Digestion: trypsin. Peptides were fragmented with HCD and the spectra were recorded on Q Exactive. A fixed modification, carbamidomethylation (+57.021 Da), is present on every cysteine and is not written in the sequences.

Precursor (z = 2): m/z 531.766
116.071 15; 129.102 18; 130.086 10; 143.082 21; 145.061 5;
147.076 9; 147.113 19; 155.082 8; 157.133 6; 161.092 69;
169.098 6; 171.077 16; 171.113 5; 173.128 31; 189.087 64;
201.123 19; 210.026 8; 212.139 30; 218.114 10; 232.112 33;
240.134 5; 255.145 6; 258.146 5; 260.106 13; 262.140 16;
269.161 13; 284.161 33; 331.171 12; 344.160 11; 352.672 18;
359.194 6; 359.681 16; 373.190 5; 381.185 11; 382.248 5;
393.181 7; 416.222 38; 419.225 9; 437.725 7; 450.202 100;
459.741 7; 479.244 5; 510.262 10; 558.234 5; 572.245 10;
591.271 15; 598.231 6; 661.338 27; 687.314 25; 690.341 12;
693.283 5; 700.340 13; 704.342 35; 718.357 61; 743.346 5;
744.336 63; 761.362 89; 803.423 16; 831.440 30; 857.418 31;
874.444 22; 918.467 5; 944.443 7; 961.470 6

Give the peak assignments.
y1-H2O = 129.102, y1-NH3 = 130.086, y1 = 147.113, internal-GP = 155.082, a2 = 161.092, b2-H2O = 171.077, internal-LG = 171.113, internal-SL-CO = 173.128, b2 = 189.087, internal-SL = 201.123, internal-SLG-H2O = 240.134, internal-PR[+0.9840] = 255.145, internal-SLG = 258.146, y2 = 262.140, b3-H2O = 284.161, y6-NH3^2 = 344.160, y6^2 = 352.672, b4 = 359.194, y7^2 = 381.185, y3 = 393.181, y8^2 = 437.725, y4 = 450.202, internal-PR[+0.9840]GMD = 558.234, y6-NH3 = 687.314, y6 = 704.342, y7-H2O = 743.346, y7-NH3 = 744.336, y7 = 761.362, y8-NH3 = 857.418, y8 = 874.444, y9-NH3 = 944.443, y9 = 961.470

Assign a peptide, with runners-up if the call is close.
TSLGPR[+0.9840]GMDK
Reliability: 90%

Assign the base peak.
The ion at m/z 450.202 is y4, corresponding to the last 4 residues (GMDK), charge 1+.

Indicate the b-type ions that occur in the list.
b2 and b4.

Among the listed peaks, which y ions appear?
y1, y2, y3, y4, y6, y7, y8 and y9.